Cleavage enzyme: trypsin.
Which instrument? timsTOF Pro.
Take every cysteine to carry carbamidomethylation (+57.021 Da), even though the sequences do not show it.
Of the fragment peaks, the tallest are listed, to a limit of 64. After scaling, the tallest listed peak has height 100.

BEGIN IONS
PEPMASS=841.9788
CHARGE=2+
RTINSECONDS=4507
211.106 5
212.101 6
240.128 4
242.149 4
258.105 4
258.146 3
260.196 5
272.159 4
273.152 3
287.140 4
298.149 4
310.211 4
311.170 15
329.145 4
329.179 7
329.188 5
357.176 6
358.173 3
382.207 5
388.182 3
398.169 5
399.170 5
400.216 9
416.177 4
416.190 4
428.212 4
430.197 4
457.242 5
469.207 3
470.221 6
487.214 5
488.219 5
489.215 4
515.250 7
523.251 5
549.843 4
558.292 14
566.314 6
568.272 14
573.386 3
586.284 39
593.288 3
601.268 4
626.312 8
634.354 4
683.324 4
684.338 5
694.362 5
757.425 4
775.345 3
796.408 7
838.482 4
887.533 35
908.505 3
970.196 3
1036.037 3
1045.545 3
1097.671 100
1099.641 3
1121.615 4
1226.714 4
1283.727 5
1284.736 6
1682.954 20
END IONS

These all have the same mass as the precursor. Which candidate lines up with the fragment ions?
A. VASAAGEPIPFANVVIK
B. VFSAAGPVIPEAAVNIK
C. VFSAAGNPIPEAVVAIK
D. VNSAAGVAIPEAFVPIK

The answer is A.

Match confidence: almost certain, 99%
Identified fragments: 258.105 [int(AGE)]; 258.146 [b3]; 260.196 [y2]; 311.170 [b4-H2O]; 329.145 [int(AAGE)]; 329.179 [b4]; 382.207 [b5-H2O]; 400.216 [b5]; 457.242 [b6]; 568.272 [b7-H2O]; 586.284 [b7]; 683.324 [b8]; 796.408 [b9]; 887.533 [y8]; 1097.671 [y10]; 1226.714 [y11]; 1283.727 [y12]; 1284.736 [y12 isotope]